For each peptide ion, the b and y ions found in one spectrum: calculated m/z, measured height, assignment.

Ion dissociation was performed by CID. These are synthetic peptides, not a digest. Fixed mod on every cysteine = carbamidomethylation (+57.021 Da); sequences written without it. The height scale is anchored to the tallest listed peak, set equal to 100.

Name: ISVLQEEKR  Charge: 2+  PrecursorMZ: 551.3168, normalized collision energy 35
175.119 (8%) "y1"
201.123 (5%) "b2"
300.192 (5%) "b3"
303.214 (23%) "y2"
345.182 (3%) "y5++"
401.725 (5%) "y6++"
413.276 (2%) "b4"
432.257 (10%) "y3"
494.775 (100%) "y8++"
561.299 (17%) "y4"
670.377 (1%) "b6"
689.358 (26%) "y5"
799.420 (6%) "b7"
802.442 (23%) "y6"
901.510 (7%) "y7"
927.515 (3%) "b8"
988.542 (2%) "y8"

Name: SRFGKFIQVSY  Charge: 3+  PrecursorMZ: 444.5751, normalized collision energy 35
182.081 (14%) "y1"
196.108 (1%) "b3++"
244.140 (1%) "b2"
269.113 (11%) "y2"
288.666 (1%) "b5++"
362.200 (1%) "b6++"
368.182 (3%) "y3"
391.209 (1%) "b3"
418.742 (8%) "b7++"
448.230 (1%) "b4"
482.772 (10%) "b8++"
496.240 (2%) "y4"
532.306 (45%) "b9++"
575.822 (100%) "b10++"
576.325 (100%) "b5"
609.324 (1%) "y5"
622.843 (1%) "y10++"
723.394 (1%) "b6"
756.393 (1%) "y6"
836.478 (1%) "b7"
964.536 (1%) "b8"

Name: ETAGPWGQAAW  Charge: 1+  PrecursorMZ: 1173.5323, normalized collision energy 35
456.209 (1%) "b5"
475.230 (3%) "y4"
532.251 (3%) "y5"
642.288 (7%) "b6"
699.310 (6%) "b7"
718.331 (3%) "y6"
815.383 (28%) "y7"
827.368 (31%) "b8"
872.405 (59%) "y8"
898.405 (45%) "b9"
943.442 (33%) "y9"
969.442 (100%) "b10"
1044.490 (1%) "y10"

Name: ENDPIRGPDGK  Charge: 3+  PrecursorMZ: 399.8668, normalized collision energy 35
147.113 (1%) "y1"
160.084 (1%) "y3++"
204.134 (33%) "y2"
208.611 (15%) "y4++"
244.093 (2%) "b2"
319.161 (9%) "y3"
359.120 (5%) "b3"
363.182 (1%) "b6++"
371.714 (52%) "y7++"
391.693 (1%) "b7++"
416.214 (17%) "y4"
420.240 (9%) "y8++"
440.220 (1%) "b8++"
456.173 (1%) "b4"
473.235 (100%) "y5"
477.754 (67%) "y9++"
497.733 (30%) "b9++"
526.244 (1%) "b10++"
569.257 (1%) "b5"
629.337 (1%) "y6"
725.358 (1%) "b6"
742.421 (1%) "y7"
782.379 (1%) "b7"

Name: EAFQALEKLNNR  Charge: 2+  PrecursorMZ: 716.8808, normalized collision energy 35
201.087 (1%) "b2"
289.162 (8%) "y2"
348.155 (5%) "b3"
387.217 (2%) "y6++"
403.205 (35%) "y3"
443.759 (2%) "y7++"
459.240 (4%) "b8++"
476.214 (5%) "b4"
479.277 (9%) "y8++"
515.782 (1%) "b9++"
516.289 (63%) "y4"
543.307 (14%) "y9++"
547.251 (12%) "b5"
616.841 (76%) "y10++"
644.384 (100%) "y5"
652.359 (33%) "y11++"
660.335 (11%) "b6"
773.426 (81%) "y6"
789.378 (15%) "b7"
886.510 (82%) "y7"
917.473 (3%) "b8"
957.548 (72%) "y8"
1030.557 (16%) "b9"
1085.606 (13%) "y9"
1144.600 (5%) "b10"
1232.675 (4%) "y10"
1258.643 (3%) "b11"
1303.712 (1%) "y11"

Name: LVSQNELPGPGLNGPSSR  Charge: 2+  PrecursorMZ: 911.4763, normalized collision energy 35
262.151 (1%) "y2"
300.192 (1%) "b3"
349.183 (1%) "y3"
428.250 (1%) "b4"
446.236 (1%) "y4"
471.244 (1%) "y10++"
503.257 (5%) "y5"
519.770 (1%) "y11++"
542.293 (1%) "b5"
576.312 (1%) "y12++"
617.300 (7%) "y6"
671.336 (4%) "b6"
697.855 (1%) "y14++"
730.384 (1%) "y7"
761.884 (1%) "y15++"
784.420 (20%) "b7"
787.406 (1%) "y8"
805.400 (6%) "y16++"
854.934 (1%) "y17++"
881.473 (1%) "b8"
884.458 (6%) "y9"
938.494 (2%) "b9"
941.480 (4%) "y10"
1035.547 (1%) "b10"
1038.533 (100%) "y11"
1092.568 (1%) "b11"
1151.617 (11%) "y12"
1205.652 (4%) "b12"
1280.659 (3%) "y13"
1319.695 (3%) "b13"
1376.717 (1%) "b14"
1394.702 (2%) "y14"
1473.770 (1%) "b15"
1522.761 (1%) "y15"
1560.802 (1%) "b16"
1609.793 (1%) "y16"
1647.834 (1%) "b17"

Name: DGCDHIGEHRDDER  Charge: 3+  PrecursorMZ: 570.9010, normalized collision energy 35
173.056 (1%) "b2"
175.119 (6%) "y1"
210.098 (1%) "y3++"
267.611 (1%) "y4++"
293.090 (1%) "b5++"
304.162 (70%) "y2"
333.086 (2%) "b3"
345.662 (1%) "y5++"
378.142 (1%) "b7++"
419.188 (3%) "y3"
442.664 (1%) "b8++"
448.113 (3%) "b4"
478.713 (1%) "y7++"
507.223 (11%) "y8++"
511.193 (1%) "b9++"
563.765 (2%) "y9++"
585.172 (4%) "b5"
589.244 (3%) "b10++"
632.295 (10%) "y10++"
646.757 (12%) "b11++"
689.808 (14%) "y11++"
690.317 (14%) "y5"
698.256 (7%) "b6"
704.271 (100%) "b12++"
755.278 (1%) "b7"
768.792 (9%) "b13++"
769.824 (6%) "y12++"
798.334 (1%) "y13++"
827.375 (1%) "y6"
884.320 (12%) "b8"
956.418 (1%) "y7"
1013.440 (1%) "y8"
1021.379 (1%) "b9"
1126.524 (1%) "y9"
1177.480 (1%) "b10"
1263.583 (1%) "y10"

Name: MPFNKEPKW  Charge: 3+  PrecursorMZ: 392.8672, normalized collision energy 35
167.100 (1%) "y2++"
205.097 (1%) "y1"
215.626 (1%) "y3++"
229.101 (1%) "b2"
280.147 (1%) "y4++"
309.657 (1%) "b5++"
333.192 (1%) "y2"
344.195 (1%) "y5++"
374.178 (4%) "b6++"
376.169 (1%) "b3"
401.216 (1%) "y6++"
422.705 (1%) "b7++"
430.245 (6%) "y3"
474.751 (4%) "y7++"
486.752 (1%) "b8++"
490.212 (1%) "b4"
523.277 (100%) "y8++"
559.287 (1%) "y4"
618.307 (1%) "b5"
687.382 (1%) "y5"
747.349 (1%) "b6"
801.425 (1%) "y6"
844.402 (1%) "b7"
948.494 (1%) "y7"

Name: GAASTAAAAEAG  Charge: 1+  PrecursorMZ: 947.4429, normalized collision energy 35
276.119 (1%) "y3"
287.135 (1%) "b4"
347.156 (1%) "y4"
388.183 (1%) "b5"
418.193 (1%) "y5"
459.220 (1%) "b6"
489.230 (1%) "y6"
530.257 (3%) "b7"
560.267 (1%) "y7"
601.294 (9%) "b8"
661.315 (1%) "y8"
672.331 (17%) "b9"
748.347 (2%) "y9"
801.374 (47%) "b10"
819.384 (4%) "y10"
872.411 (100%) "b11"
890.421 (1%) "y11"

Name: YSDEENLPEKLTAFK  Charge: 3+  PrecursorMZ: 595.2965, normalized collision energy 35
183.113 (1%) "y3++"
251.103 (13%) "b2"
290.179 (1%) "y5++"
294.181 (1%) "y2"
354.226 (1%) "y6++"
365.218 (1%) "y3"
366.130 (3%) "b3"
418.747 (1%) "y7++"
466.266 (2%) "y4"
467.274 (14%) "y8++"
495.172 (2%) "b4"
523.816 (3%) "y9++"
579.350 (3%) "y5"
580.837 (9%) "y10++"
603.270 (1%) "b10++"
624.215 (1%) "b5"
645.359 (23%) "y11++"
659.812 (1%) "b11++"
707.445 (1%) "y6"
709.880 (28%) "y12++"
710.336 (28%) "b12++"
738.258 (2%) "b6"
745.854 (1%) "b13++"
767.393 (91%) "y13++"
810.909 (100%) "y14++"
819.388 (1%) "b14++"
836.488 (1%) "y7"
851.342 (1%) "b7"
933.540 (6%) "y8"
948.395 (1%) "b8"
1046.625 (1%) "y9"
1077.437 (1%) "b9"
1160.667 (1%) "y10"
1205.532 (1%) "b10"
1289.710 (1%) "y11"
1318.616 (1%) "b11"
1490.701 (1%) "b13"

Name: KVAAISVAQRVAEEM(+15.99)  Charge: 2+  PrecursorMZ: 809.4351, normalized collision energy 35
228.171 (1%) "b2"
295.096 (5%) "y2"
299.208 (3%) "b3"
335.218 (1%) "b7++"
370.245 (4%) "b4"
424.138 (6%) "y3"
434.766 (1%) "b9++"
475.224 (1%) "y8++"
483.329 (18%) "b5"
495.176 (9%) "y4"
512.817 (3%) "b10++"
524.758 (1%) "y9++"
562.351 (4%) "b11++"
568.274 (1%) "y10++"
570.361 (8%) "b6"
594.244 (8%) "y5"
597.870 (9%) "b12++"
624.816 (1%) "y11++"
660.335 (2%) "y12++"
662.391 (28%) "b13++"
669.429 (19%) "b7"
695.853 (1%) "y13++"
726.912 (100%) "b14++"
740.466 (14%) "b8"
745.388 (4%) "y14++"
750.345 (17%) "y6"
868.525 (10%) "b9"
878.404 (19%) "y7"
949.441 (49%) "y8"
1024.626 (18%) "b10"
1048.509 (21%) "y9"
1123.695 (27%) "b11"
1135.541 (65%) "y10"
1194.732 (42%) "b12"
1248.625 (15%) "y11"
1319.662 (9%) "y12"
1323.774 (24%) "b13"
1390.699 (17%) "y13"
1452.817 (8%) "b14"
1489.768 (6%) "y14"

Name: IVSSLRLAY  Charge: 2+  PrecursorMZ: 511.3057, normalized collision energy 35
182.081 (15%) "y1"
213.160 (24%) "b2"
253.118 (3%) "y2"
300.192 (4%) "b3"
328.708 (1%) "b6++"
366.202 (2%) "y3"
385.250 (1%) "b7++"
387.224 (1%) "b4"
405.229 (2%) "y7++"
420.769 (23%) "b8++"
454.764 (2%) "y8++"
500.308 (4%) "b5"
522.303 (8%) "y4"
635.388 (4%) "y5"
656.409 (5%) "b6"
722.420 (7%) "y6"
769.493 (7%) "b7"
809.452 (100%) "y7"
840.530 (40%) "b8"
908.520 (2%) "y8"

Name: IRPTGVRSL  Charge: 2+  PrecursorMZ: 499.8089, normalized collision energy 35
219.134 (2%) "y2"
263.161 (1%) "b5++"
266.166 (1%) "y5++"
270.192 (20%) "b2"
312.695 (1%) "b6++"
365.216 (6%) "y7++"
375.235 (1%) "y3"
390.746 (18%) "b7++"
434.262 (16%) "b8++"
443.267 (100%) "y8++"
468.293 (4%) "b4"
474.303 (1%) "y4"
525.314 (1%) "b5"
531.325 (3%) "y5"
624.383 (5%) "b6"
632.373 (2%) "y6"
729.425 (73%) "y7"
780.484 (1%) "b7"
867.516 (1%) "b8"
885.526 (1%) "y8"